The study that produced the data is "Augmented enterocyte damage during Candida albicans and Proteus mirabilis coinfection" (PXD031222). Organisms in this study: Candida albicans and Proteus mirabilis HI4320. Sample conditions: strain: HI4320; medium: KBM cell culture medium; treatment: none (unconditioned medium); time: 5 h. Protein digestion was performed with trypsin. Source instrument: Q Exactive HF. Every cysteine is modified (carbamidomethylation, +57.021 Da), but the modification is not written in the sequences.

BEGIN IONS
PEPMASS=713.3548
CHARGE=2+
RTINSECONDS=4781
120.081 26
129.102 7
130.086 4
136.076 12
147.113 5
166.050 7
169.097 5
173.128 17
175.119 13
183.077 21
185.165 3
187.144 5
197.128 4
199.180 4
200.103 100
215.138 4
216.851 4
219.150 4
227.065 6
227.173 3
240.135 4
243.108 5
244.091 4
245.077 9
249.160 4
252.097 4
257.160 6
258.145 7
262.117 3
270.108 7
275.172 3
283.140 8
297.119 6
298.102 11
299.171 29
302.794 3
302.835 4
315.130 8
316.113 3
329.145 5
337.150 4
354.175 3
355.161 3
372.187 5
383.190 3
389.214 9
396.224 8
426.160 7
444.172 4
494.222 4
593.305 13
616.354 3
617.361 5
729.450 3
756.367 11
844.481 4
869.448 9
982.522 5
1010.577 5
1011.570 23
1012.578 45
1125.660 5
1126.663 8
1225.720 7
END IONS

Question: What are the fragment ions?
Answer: 147.113: y1, 275.172: y2, 389.214: y3, 593.305: y5, 756.367: y6, 869.448: y7, 245.077: b2, 316.113: b3, 444.172: b4, 129.102: y1-18, 130.086: y1-17, 257.160: y2-18, 258.145: y2-17, 372.187: y3-17, 227.065: b2-18, 298.102: b3-18, 426.160: b4-18, 315.130: internal DAQ, 120.081: Imm-F, 136.076: Imm-Y

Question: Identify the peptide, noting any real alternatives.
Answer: EDAQLLYGFNQK (99%)

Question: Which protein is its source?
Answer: Holliday junction branch migration complex subunit RuvA (ruvA, B4ETP7, Proteus mirabilis), residues 56 to 67.

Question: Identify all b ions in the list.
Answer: b2, b3 and b4.

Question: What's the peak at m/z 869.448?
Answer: What appears at m/z 869.448 is y7, namely the last 7 residues (LYGFNQK), charge 1+.

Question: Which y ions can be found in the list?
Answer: y1, y2, y3, y5, y6 and y7.